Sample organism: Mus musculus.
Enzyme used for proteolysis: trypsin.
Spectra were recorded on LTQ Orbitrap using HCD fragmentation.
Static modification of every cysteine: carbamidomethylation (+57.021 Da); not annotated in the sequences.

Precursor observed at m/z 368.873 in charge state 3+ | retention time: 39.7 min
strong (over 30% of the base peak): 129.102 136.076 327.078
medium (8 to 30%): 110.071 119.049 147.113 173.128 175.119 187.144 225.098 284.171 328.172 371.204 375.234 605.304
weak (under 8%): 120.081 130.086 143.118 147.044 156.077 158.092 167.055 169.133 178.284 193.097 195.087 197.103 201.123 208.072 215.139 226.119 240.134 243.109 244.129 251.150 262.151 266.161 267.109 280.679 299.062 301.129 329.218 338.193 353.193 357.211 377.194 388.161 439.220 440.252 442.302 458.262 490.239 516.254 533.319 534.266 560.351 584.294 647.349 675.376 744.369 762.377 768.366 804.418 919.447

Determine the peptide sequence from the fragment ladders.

The precursor, m/z 368.873 with charge state 3+, has neutral mass 1103.597 Da.

y ions, from the C-terminus, starting at water plus a proton (19.018):
y1 147.113: +128.095 = K
y2 284.171: +137.058 = H
y3 371.204: +87.033 = S
y4 534.266: +163.062 = Y
y5 647.349: +113.083 = L/I
y6 762.377: +115.028 = D
The last y ion falls 342.23 short of MH+, which corresponds to an unresolved gap

Reading from the N-terminal end, the b series starts at a proton (1.007):
b2 215.139: +214.132 = a gap consistent with L/I + T
b4 458.262: +243.123 = a gap consistent with D + K, or R + S

From b 215.139, y 762.377 and the neutral mass: 128.10 = K

These steps get as far as (214.132 Da)KDLYSHK, leaving the gaps open. L stands for leucine or isoleucine, which have the same mass.

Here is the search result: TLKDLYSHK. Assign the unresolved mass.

TL accounts for the 214.132 gap (calc. 214.132).
The peptide's calculated mass is 1103.598 Da.

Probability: 99%
Assigned peaks:
147.113	y1
284.171	y2
371.204	y3
534.266	y4
647.349	y5
762.377	y6
215.139	b2
458.262	b4
129.102	y1-H2O
130.086	y1-NH3
266.161	y2-H2O
353.193	y3-H2O
516.254	y4-H2O
744.369	y6-H2O
440.252	b4-H2O
804.418	b7-NH3
187.144	a2
197.103	internal-SH-CO
225.098	internal-SH
244.129	internal-KD
357.211	internal-LKD
388.161	internal-YSH
110.071	imm H
136.076	imm Y